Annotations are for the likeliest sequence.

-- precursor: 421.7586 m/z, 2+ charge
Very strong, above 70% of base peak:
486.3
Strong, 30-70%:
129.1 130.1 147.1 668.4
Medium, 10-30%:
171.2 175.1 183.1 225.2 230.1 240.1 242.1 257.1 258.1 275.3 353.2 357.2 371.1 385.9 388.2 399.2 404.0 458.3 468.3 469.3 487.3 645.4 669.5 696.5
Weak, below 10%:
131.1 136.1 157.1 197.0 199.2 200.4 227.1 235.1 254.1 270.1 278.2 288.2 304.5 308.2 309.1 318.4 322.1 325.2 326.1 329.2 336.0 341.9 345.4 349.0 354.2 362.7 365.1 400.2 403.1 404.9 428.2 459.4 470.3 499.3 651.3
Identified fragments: 486.3 (b4), 129.1 (a1 or y1-H2O), 147.1 (y1), 399.2 (b3), 487.3 (b4+i), 468.3 (b4-H2O), 242.1 (a2 or y2-H2O), 696.5 (b6), 371.1 (a3), 357.2 (y3), 270.1 (b2), 400.2 (b3+i)
Interpretation: RIESPLK (prob. 0.60)

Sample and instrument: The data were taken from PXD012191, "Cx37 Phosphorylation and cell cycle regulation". Sample origin: Mus musculus. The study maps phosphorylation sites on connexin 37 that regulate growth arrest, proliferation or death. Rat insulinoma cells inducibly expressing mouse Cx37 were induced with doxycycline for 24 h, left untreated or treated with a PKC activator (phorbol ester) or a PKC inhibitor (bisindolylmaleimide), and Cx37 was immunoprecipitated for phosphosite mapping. Cx37 immunoprecipitated (anti-V5 or anti-Cx37), SDS-PAGE, Coomassie band excised, in-gel trypsin digestion, C18 desalting; nanoLC on 50 cm EASY-Spray C18, positive ESI, Orbitrap Fusion Lumos MS/MS. Recorded for this sample: strain: iRin37-WT (rat insulinoma cell line); material: cells, immunoprecipitated Cx37 gel band; genotype: doxycycline-inducible wild type Cx37; time: 24 h doxycycline induction; extract: Cx37 immunoprecipitation, in-gel trypsin digest. Instrument = Orbitrap Fusion Lumos. Low-resolution MS/MS; allow 0.5 m/z on fragment masses.